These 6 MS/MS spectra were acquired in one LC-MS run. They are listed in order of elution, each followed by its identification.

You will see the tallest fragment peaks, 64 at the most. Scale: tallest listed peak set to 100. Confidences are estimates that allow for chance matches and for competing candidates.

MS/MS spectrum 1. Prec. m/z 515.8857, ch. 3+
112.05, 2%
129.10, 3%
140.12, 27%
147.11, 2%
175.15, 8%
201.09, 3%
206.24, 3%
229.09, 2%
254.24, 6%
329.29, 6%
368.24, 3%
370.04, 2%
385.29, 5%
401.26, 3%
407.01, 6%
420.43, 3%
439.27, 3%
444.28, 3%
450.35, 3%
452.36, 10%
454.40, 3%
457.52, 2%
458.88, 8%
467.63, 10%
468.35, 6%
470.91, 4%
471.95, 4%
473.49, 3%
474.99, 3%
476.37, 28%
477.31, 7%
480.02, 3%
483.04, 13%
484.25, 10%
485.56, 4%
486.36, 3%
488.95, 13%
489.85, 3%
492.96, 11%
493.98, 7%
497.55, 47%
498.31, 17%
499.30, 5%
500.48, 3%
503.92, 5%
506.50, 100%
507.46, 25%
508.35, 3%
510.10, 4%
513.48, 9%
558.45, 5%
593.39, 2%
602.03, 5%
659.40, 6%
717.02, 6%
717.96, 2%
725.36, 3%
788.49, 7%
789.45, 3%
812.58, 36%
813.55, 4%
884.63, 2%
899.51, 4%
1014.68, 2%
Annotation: y1+ +R at 175.15, y3+ +GP at 329.29, y4+ +D at 444.28, y7+ +GSH at 725.36, y8+ +S at 812.58, y9+ +S at 899.51, y9++ at 450.35, y11++ +TD at 558.45, y12++ +S at 602.03, y13++ +D at 659.40, y14++ +D at 717.02, b2+ +ID at 229.09, b10++ at 483.04, y2-H2O+ at 254.24, y8+ isotope at 813.55
Plausible peptides:
  IDDSTDSSGSHDGPR: 99%

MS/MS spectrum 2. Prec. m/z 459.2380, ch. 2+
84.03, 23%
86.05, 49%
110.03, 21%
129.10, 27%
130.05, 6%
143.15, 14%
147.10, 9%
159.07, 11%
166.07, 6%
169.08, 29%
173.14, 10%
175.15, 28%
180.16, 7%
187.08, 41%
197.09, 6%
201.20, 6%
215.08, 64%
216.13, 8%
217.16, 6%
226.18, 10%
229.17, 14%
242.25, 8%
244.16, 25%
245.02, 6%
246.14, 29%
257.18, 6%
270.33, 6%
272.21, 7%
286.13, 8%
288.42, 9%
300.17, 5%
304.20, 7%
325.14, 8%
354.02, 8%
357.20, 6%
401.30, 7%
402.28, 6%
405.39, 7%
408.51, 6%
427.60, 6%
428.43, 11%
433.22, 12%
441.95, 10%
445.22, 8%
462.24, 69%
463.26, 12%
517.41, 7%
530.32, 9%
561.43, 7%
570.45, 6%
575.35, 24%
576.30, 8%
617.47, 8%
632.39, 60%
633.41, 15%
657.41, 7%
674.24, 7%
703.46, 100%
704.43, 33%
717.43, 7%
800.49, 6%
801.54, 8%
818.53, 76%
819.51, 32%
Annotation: y1+ +R at 175.15, y2+ +A at 246.14, y4+ +SE at 462.24, y5+ +I at 575.35, y5++ at 288.42, y6+ +G at 632.39, y7+ +A at 703.46, y8+ +D at 818.53, b2+ +VD at 215.08, b3+ +A at 286.13, y2-NH3+ at 229.17, y3-H2O+ at 357.20, y4-NH3+ at 445.22, y8-H2O+ at 800.49, b2-H2O+ at 197.09, b4-H2O+ at 325.14, a2+ at 187.08, imm(L/I) at 86.05, y4+ isotope at 463.26, y5+ isotope at 576.30, y6+ isotope at 633.41, y7+ isotope at 704.43, y8+ isotope at 819.51
Plausible peptides:
  VDAGISEAR: 99%

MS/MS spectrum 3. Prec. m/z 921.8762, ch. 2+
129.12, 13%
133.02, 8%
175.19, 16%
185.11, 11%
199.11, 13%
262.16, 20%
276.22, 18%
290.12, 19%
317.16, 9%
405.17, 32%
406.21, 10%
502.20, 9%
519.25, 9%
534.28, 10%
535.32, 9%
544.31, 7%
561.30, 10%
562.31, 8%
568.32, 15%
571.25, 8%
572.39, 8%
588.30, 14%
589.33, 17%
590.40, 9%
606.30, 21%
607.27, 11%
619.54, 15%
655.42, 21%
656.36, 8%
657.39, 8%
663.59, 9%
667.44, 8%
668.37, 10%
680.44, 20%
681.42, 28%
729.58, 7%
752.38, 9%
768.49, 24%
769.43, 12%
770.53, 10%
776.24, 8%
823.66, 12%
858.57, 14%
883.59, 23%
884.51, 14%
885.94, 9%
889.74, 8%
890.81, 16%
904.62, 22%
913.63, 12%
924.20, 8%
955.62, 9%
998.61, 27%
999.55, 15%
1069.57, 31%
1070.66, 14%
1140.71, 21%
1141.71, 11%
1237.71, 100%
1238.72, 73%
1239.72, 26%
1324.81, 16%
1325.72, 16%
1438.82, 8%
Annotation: y1+ +R at 175.19, y2+ +T at 276.22, y4+ +YE at 568.32, y5+ +S at 655.42, y6+ +L at 768.49, y7+ +D at 883.59, y8+ +D at 998.61, y9+ +A at 1069.57, y10+ +A at 1140.71, y11+ +P at 1237.71, y11++ at 619.54, y12+ +S at 1324.81, y13+ +N at 1438.82, b2+ +C(+57.02)E at 290.12, b3+ +D at 405.17, b4+ +N at 519.25, b5+ +S at 606.30, b4-NH3+ at 502.20, b5-H2O+ at 588.30, b5-NH3+ at 589.33, a1+ at 133.02, a2+ at 262.16, b3+ isotope at 406.21, b5-NH3+ isotope at 590.40, y5+ isotope at 656.36, y6+ isotope at 769.43, y7+ isotope at 884.51, y8+ isotope at 999.55, y9+ isotope at 1070.66, y10+ isotope at 1141.71, y11+ isotope at 1238.72, y12+ isotope at 1325.72
Plausible peptides:
  C(+57.02)EDNSPAADDLSYETR: 99%

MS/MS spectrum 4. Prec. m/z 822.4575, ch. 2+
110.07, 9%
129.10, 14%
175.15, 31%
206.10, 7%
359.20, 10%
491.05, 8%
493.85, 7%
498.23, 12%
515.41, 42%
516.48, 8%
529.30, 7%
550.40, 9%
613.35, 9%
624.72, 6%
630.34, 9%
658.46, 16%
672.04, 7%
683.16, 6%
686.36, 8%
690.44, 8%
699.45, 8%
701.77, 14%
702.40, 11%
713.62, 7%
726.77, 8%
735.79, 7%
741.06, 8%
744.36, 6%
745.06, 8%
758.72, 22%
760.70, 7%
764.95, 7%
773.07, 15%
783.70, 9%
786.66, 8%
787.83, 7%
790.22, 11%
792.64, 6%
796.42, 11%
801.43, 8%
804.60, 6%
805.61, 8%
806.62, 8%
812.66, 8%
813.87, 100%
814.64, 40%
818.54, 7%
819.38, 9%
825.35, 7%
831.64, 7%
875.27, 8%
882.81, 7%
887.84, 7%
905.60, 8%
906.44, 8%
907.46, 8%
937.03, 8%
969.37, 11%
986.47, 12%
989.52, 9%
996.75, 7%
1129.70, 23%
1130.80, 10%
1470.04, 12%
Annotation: y1+ +R at 175.15, y4+ +AIR at 515.41, y5+ +D at 630.34, y8+ +QEV at 986.47, y8++ at 493.85, y13++ at 758.72, b5+ at 529.30, b6+ +E at 658.46, b7+ +Q at 786.66, b10+ +EVD at 1129.70, b13+ +AIR at 1470.04, y5-NH3+ at 613.35, b9-H2O+ at 996.75, prec-H2O++ at 813.87, y4+ isotope at 516.48, b10+ isotope at 1130.80
Plausible peptides:
  KLSSLEQEVDAIRR: 99%

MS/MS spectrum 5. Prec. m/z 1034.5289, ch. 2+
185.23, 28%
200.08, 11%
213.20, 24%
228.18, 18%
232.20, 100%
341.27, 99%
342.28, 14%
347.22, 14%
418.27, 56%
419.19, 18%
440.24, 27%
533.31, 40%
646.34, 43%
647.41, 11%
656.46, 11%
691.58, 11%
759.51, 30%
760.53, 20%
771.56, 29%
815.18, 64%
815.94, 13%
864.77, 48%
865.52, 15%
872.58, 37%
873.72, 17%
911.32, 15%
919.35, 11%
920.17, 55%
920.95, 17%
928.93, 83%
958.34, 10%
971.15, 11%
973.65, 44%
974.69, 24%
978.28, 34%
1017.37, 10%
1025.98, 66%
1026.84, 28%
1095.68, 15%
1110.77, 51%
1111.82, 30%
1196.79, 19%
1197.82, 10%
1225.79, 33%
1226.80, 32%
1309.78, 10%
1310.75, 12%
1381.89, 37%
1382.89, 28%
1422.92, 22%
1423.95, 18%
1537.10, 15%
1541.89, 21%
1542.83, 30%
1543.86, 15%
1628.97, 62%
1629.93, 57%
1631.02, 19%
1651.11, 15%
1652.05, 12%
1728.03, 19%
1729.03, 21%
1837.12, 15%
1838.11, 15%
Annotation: y2+ +GR at 232.20, y3+ +D at 347.22, y4+ +A at 418.27, y5+ +D at 533.31, y6+ +L at 646.34, y7+ +L at 759.51, y8+ +L at 872.58, y9+ +T at 973.65, y10+ +H at 1110.77, y11+ +D at 1225.79, y13+ +GV at 1381.89, y13++ at 691.58, y14+ +C(+57.02) at 1541.89, y14++ at 771.56, y15+ +S at 1628.97, y15++ at 815.18, y16+ +V at 1728.03, y16++ at 864.77, y17++ +Q at 928.93, y18++ +V at 978.28, b2+ +IV at 213.20, b3+ +Q at 341.27, b4+ +V at 440.24, b10+ at 1095.68, b11+ +T at 1196.79, b12+ +L at 1309.78, b13+ +L at 1422.92, b17+ at 1837.12, a2+ at 185.23, prec-H2O++ at 1025.98, y4+ isotope at 419.19, y6+ isotope at 647.41, y8+ isotope at 873.72, y9+ isotope at 974.69, y10+ isotope at 1111.82, b11+ isotope at 1197.82, y13+ isotope at 1382.89, b13+ isotope at 1423.95, y15+ isotope at 1629.93, y16+ isotope at 1729.03, b17+ isotope at 1838.11
Plausible peptides:
  IVQVSC(+57.02)GVDHTLLLDADGR: 99%

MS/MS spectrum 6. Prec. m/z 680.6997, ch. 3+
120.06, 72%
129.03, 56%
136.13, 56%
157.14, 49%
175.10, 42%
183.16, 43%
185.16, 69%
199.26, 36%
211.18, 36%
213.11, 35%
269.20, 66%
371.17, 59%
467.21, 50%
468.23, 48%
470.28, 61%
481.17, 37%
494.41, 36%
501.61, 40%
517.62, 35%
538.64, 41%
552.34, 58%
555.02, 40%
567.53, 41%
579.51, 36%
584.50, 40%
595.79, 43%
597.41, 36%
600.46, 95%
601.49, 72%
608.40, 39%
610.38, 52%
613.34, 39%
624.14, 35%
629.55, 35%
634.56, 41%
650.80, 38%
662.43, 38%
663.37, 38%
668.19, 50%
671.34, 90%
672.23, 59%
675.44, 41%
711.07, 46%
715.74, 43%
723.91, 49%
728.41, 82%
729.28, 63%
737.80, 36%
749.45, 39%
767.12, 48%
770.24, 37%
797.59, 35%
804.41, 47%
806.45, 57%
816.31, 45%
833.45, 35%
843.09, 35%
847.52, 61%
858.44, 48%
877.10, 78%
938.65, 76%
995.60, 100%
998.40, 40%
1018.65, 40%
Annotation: y1+ +R at 175.10, y7+ at 671.34, y8+ +G at 728.41, y10+ +PL at 938.65, y11+ +G at 995.60, y12++ +L at 555.02, y14++ +NT at 662.43, y15++ +P at 711.07, b2+ +AG at 129.03, b20++ at 877.10, y6+ or b13++ at 600.46, imm(F) at 120.06
Plausible peptides:
  AGSAVFSPNTLGPLGAPSAGLR: 99%

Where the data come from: The sample was prepared from Toxoplasma gondii. Proteins were digested with trypsin. The experiment used Orbitrap Eclipse as its mass spectrometer. Fragment masses are of low resolution, good to about 0.5 m/z.